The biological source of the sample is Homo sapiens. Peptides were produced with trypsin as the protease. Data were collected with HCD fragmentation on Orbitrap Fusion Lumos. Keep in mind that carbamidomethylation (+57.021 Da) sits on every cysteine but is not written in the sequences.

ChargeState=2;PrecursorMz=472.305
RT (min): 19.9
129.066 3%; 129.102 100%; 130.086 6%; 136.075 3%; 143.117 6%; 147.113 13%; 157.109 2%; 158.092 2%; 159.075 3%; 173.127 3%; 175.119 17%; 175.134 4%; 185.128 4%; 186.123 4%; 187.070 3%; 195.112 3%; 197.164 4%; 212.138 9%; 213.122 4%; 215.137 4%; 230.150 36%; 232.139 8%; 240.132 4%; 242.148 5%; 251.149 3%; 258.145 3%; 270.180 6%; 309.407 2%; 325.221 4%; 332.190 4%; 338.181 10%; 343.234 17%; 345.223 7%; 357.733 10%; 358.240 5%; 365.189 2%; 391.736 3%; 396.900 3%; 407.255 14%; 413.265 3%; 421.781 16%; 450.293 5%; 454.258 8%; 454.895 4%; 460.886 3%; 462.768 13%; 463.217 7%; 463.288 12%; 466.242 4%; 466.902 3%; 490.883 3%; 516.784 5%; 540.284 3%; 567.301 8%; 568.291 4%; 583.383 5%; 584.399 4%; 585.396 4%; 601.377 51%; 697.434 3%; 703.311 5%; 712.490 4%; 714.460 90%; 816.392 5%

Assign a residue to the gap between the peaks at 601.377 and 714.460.
Taking the difference yields 113.083, in agreement with leucine or isoleucine (L/I), residue mass 113.084.

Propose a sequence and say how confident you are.
TKIQKLGR
Confidence in the match: firm

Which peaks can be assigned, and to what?
y6: 714.460
y5: 601.377
b2: 230.150
y1: 175.119
b3: 343.234
y7 2+: 421.781
y6 2+: 357.733
b2-H2O: 212.138
y2: 232.139
b4-NH3: 454.258
y3: 345.223
int. IQ: 242.148
b3-H2O: 325.221
b2-NH3: 213.122
y6-NH3: 697.434
y7-NH3 2+: 413.265
y1-NH3: 158.092
y1-H2O: 157.109

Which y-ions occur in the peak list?
y1, y2, y3, y5, y6 and y7.

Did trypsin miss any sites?
Missed sites: 2, after K2 and K5.